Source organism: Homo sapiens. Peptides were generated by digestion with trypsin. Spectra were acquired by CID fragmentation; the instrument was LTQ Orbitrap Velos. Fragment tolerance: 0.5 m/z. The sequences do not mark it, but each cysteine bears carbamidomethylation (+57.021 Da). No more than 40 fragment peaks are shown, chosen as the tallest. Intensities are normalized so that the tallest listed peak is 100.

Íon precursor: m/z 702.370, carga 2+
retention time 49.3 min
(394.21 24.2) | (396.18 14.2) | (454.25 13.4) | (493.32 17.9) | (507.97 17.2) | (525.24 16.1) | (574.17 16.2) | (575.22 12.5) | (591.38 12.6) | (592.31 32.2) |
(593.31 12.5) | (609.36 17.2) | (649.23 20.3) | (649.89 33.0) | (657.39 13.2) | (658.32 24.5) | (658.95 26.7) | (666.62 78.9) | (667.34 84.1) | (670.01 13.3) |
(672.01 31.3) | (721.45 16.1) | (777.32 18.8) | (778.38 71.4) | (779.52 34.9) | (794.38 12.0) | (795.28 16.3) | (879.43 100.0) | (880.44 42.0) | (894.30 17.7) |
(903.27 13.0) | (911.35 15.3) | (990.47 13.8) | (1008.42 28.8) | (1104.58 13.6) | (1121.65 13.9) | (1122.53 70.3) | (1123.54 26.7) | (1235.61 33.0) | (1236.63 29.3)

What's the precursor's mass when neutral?
Multiplying (m/z − 1.00728) by 2 gives a neutral mass of 1402.725 Da.

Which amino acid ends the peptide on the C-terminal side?
K, lysine.

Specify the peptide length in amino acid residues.
Its length is 13 residues.

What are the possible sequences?
APLNETGEVVNEK[Label:2H(4)]
Match probability: 99%

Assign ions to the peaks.
879.43  y8
667.34  y12^2
778.38  y7
1122.53  y10
880.44  y8 isotope
779.52  y7 isotope
1235.61  y11
592.31  y5
1236.63  y11 isotope
1008.42  y9
1123.54  y10 isotope
394.21  y3
493.32  y4
894.30  b9-17
609.36  y11-18^2 or b6-17
795.28  b8-17
525.24  b5
721.45  y6
911.35  b9
396.18  b4
990.47  y9-18
1104.58  y10-18
593.31  y5 isotope
794.38  b8-18

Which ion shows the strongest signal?
For m/z 879.43, the assignment is y8: the last 8 residues (TGEVVNEK), charge 1+.

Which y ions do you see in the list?
y3, y4, y5, y6, y7, y8, y9, y10, y11 and y12.

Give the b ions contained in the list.
b4, b5 and b9.